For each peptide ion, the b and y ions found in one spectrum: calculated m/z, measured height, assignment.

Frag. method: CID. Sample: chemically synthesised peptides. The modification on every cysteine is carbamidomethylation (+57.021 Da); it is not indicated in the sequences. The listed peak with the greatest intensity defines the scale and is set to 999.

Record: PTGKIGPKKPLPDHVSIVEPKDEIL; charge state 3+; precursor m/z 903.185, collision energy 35
277.668 1 (b6^2+)
374.229 2 (y3)
384.224 32 (b4)
422.227 7 (y7^2+)
454.290 8 (b9^2+)
497.308 44 (b5)
502.816 5 (b10^2+)
528.303 1 (y9^2+)
554.330 31 (b6)
559.358 34 (b11^2+)
617.350 18 (y5)
621.353 21 (y11^2+)
651.382 4 (b7)
665.398 192 (b13^2+)
689.882 83 (y12^2+)
714.403 291 (y6)
733.928 110 (b14^2+)
747.396 11 (y13^2+)
783.462 445 (b15^2+)
795.922 64 (y14^2+)
826.978 102 (b16^2+)
843.446 59 (y7)
883.520 263 (b17^2+)
907.572 14 (b9)
933.054 283 (b18^2+)
942.514 104 (y8)
965.038 33 (y17^2+)
997.575 999 (b19^2+)
1004.625 16 (b10)
1046.102 31 (b20^2+)
1055.598 50 (y9)
1077.612 48 (y19^2+)
1106.123 152 (y20^2+)
1110.149 101 (b21^2+)
1117.709 75 (b11)
1142.630 236 (y10)
1162.665 61 (y21^2+)
1167.663 36 (b22^2+)
1214.762 12 (b12)
1226.712 5 (y22^2+)
1241.699 46 (y11)
1255.223 7 (y23^2+)
1288.726 90 (b24^2+)
1305.747 9 (y24^2+)
1329.789 103 (b13)
1378.758 95 (y12)
1493.785 2 (y13)
1590.837 12 (y14)
1800.974 5 (y16)

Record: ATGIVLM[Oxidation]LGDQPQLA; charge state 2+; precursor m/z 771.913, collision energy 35
230.114 5 (b3)
331.198 18 (y3)
343.198 68 (b4)
428.250 456 (y4)
442.266 127 (b5)
555.350 189 (b6)
556.309 130 (y5)
671.336 455 (y6)
702.385 237 (b7)
728.357 425 (y7)
815.470 292 (b8)
841.441 273 (y8)
872.491 74 (b9)
987.518 136 (b10)
988.477 303 (y9)
1101.561 236 (y10)
1115.577 999 (b11)
1200.629 127 (y11)
1212.629 21 (b12)
1313.713 6 (y12)
1340.688 242 (b13)

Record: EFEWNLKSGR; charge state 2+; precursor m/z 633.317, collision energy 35
232.140 130 (y2)
277.118 94 (b2)
280.679 21 (y5^2+)
319.172 708 (y3)
337.701 55 (y6^2+)
406.161 157 (b3)
430.741 722 (y7^2+)
447.267 799 (y4)
474.235 27 (b7^2+)
495.262 611 (y8^2+)
517.751 53 (b8^2+)
546.261 135 (b9^2+)
560.352 520 (y5)
568.796 894 (y9^2+)
592.240 109 (b4)
674.394 877 (y6)
706.283 76 (b5)
819.367 152 (b6)
860.474 999 (y7)
947.462 31 (b7)
989.516 434 (y8)
1034.494 61 (b8)
1091.516 71 (b9)
1136.585 89 (y9)

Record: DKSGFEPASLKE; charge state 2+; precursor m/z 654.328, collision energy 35
244.129 131 (b2)
276.155 145 (y2)
331.161 72 (b3)
381.177 1 (b7^2+)
387.206 1 (y7^2+)
388.183 23 (b4)
389.239 56 (y3)
460.211 11 (b9^2+)
460.740 2 (y8^2+)
476.271 115 (y4)
489.251 6 (y9^2+)
532.767 16 (y10^2+)
535.251 122 (b5)
547.309 28 (y5)
580.801 88 (b11^2+)
596.814 816 (y11^2+)
644.361 468 (y6)
664.294 245 (b6)
761.346 17 (b7)
773.404 202 (y7)
832.384 155 (b8)
919.416 152 (b9)
920.472 186 (y8)
977.494 407 (y9)
1032.500 692 (b10)
1064.526 999 (y10)
1160.595 47 (b11)

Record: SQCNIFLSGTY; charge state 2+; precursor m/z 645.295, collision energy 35
182.081 1 (y1)
216.098 24 (b2)
283.129 11 (y2)
340.150 61 (y3)
376.129 13 (b3)
427.182 109 (y4)
490.171 43 (b4)
540.266 473 (y5)
603.255 835 (b5)
687.335 999 (y6)
750.324 369 (b6)
800.419 95 (y7)
863.408 202 (b7)
914.462 26 (y8)
950.440 72 (b8)
1007.461 13 (b9)
1074.492 93 (y9)
1108.509 75 (b10)

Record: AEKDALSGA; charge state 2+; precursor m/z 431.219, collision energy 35
147.076 237 (y2)
201.087 374 (b2)
234.108 491 (y3)
258.127 15 (b5^2+)
329.182 97 (b3)
331.179 4 (y7^2+)
347.193 167 (y4)
358.185 105 (b7^2+)
386.695 699 (b8^2+)
395.701 116 (y8^2+)
418.230 98 (y5)
444.209 55 (b4)
515.246 191 (b5)
533.257 103 (y6)
628.330 897 (b6)
661.352 999 (y7)
715.362 573 (b7)
772.384 137 (b8)
790.394 43 (y8)

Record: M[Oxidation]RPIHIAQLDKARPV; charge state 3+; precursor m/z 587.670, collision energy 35
186.124 6 (y3^2+)
201.102 25 (b3^2+)
215.139 68 (y2)
285.690 88 (y5^2+)
304.144 39 (b2)
326.173 553 (b5^2+)
343.203 59 (y6^2+)
371.240 92 (y3)
382.715 263 (b6^2+)
399.745 104 (y7^2+)
401.197 18 (b3)
418.234 419 (b7^2+)
442.277 325 (y4)
463.775 193 (y8^2+)
482.263 766 (b8^2+)
499.293 396 (y9^2+)
514.281 198 (b4)
538.805 291 (b9^2+)
555.835 796 (y10^2+)
570.372 999 (y5)
596.319 137 (b10^2+)
624.365 86 (y11^2+)
651.340 445 (b5)
660.366 101 (b11^2+)
680.907 13 (y12^2+)
685.399 557 (y6)
729.433 254 (y13^2+)
764.424 203 (b6)
773.935 242 (b13^2+)
798.483 381 (y7)
807.484 17 (y14^2+)
822.462 126 (b14^2+)
835.461 139 (b7)
926.542 291 (y8)
963.519 59 (b8)
997.579 241 (y9)
1076.603 12 (b9)
1110.663 21 (y10)
1191.630 20 (b10)
1247.722 1 (y11)

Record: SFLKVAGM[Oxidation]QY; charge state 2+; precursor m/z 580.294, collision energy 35
182.081 56 (y1)
235.108 158 (b2)
288.181 2 (b5^2+)
310.140 185 (y2)
348.192 121 (b3)
352.211 7 (b7^2+)
425.728 44 (b8^2+)
457.175 126 (y3)
463.244 107 (y8^2+)
476.287 116 (b4)
489.758 314 (b9^2+)
514.197 650 (y4)
536.778 23 (y9^2+)
575.355 40 (b5)
585.234 3 (y5)
646.392 999 (b6)
684.302 129 (y6)
703.414 115 (b7)
812.397 187 (y7)
850.449 285 (b8)
925.481 195 (y8)
978.508 197 (b9)
1072.550 1 (y9)

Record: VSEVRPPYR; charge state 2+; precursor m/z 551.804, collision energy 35
175.119 122 (y1)
187.108 21 (b2)
266.648 23 (y4^2+)
286.164 11 (b5^2+)
316.150 36 (b3)
334.690 5 (b6^2+)
338.182 15 (y2)
344.698 20 (y5^2+)
383.216 5 (b7^2+)
394.232 999 (y6^2+)
415.219 28 (b4)
435.235 37 (y3)
458.754 58 (y7^2+)
464.748 41 (b8^2+)
502.270 91 (y8^2+)
532.288 588 (y4)
571.320 238 (b5)
668.373 14 (b6)
688.389 17 (y5)
765.425 12 (b7)
787.457 9 (y6)
916.500 8 (y7)
928.489 324 (b8)
1003.532 3 (y8)

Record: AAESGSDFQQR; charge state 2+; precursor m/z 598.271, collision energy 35
175.119 46 (y1)
272.124 168 (b3)
303.178 328 (y2)
347.169 13 (y5^2+)
359.156 179 (b4)
390.685 22 (y6^2+)
416.178 138 (b5)
419.196 33 (y7^2+)
431.236 475 (y3)
462.712 56 (y8^2+)
503.210 97 (b6)
527.233 744 (y9^2+)
562.752 157 (y10^2+)
578.305 458 (y4)
618.237 158 (b7)
693.331 490 (y5)
765.305 160 (b8)
780.363 585 (y6)
837.385 821 (y7)
893.364 159 (b9)
924.417 999 (y8)
1021.422 125 (b10)
1053.460 131 (y9)
1124.497 2 (y10)